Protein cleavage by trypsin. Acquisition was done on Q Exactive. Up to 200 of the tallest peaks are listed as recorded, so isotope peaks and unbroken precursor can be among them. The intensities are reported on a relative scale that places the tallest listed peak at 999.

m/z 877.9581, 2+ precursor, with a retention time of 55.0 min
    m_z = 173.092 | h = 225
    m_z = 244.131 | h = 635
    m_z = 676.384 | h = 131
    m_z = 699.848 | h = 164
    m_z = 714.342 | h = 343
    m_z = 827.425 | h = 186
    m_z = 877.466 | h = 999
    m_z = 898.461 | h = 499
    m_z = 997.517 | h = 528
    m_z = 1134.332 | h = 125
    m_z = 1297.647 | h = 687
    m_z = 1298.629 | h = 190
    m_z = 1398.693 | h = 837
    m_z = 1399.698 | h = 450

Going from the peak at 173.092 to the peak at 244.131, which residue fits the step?
gap=71.039; residue=alanine (A); residue mass=71.037

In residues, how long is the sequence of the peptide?
The peptide has 16 residues.

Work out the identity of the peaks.
y5 = 714.342, y6 +L = 827.425, y7 +A = 898.461, y8 +V = 997.517, y11 +GGW = 1297.647, y12 +T = 1398.693, y12 2+ = 699.848, b2 +TA = 173.092, b3 +A = 244.131, y12 13C = 1399.698

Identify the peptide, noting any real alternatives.
TAAITGGWVALHEC[Carbamidomethyl]LR, probability 0.99